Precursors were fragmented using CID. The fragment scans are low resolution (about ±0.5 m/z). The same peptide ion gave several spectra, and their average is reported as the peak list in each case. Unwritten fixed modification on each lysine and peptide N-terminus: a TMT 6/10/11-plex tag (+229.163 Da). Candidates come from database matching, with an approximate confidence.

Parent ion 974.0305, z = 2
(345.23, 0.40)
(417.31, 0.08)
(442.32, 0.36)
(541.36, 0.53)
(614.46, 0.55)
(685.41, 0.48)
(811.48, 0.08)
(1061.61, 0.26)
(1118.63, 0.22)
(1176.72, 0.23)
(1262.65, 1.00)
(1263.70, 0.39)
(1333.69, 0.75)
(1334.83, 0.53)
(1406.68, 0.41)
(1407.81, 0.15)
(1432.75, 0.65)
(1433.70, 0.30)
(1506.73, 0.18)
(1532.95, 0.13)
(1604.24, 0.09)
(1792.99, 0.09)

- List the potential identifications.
  - DAVVASGGPFFEVPLGR | 99%

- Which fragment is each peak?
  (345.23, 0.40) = y3 or b1
(417.31, 0.08) = unknown
(442.32, 0.36) = y4
(541.36, 0.53) = y5
(614.46, 0.55) = b4
(685.41, 0.48) = b5
(811.48, 0.08) = b7-H2O
(1061.61, 0.26) = y9
(1118.63, 0.22) = y10
(1176.72, 0.23) = unknown
(1262.65, 1.00) = y12
(1263.70, 0.39) = y12 isotope
(1333.69, 0.75) = y13
(1334.83, 0.53) = y13 isotope
(1406.68, 0.41) = b12
(1407.81, 0.15) = b12 isotope
(1432.75, 0.65) = y14
(1433.70, 0.30) = y14 isotope
(1506.73, 0.18) = unknown
(1532.95, 0.13) = unknown
(1604.24, 0.09) = unknown
(1792.99, 0.09) = unknown

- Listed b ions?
  b4, b5 and b12.

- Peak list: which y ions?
  y4, y5, y9, y10, y12, y13 and y14.

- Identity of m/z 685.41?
  m/z 685.41 is identified as b5, representing the first 5 residues (DAVVA), charge 1+.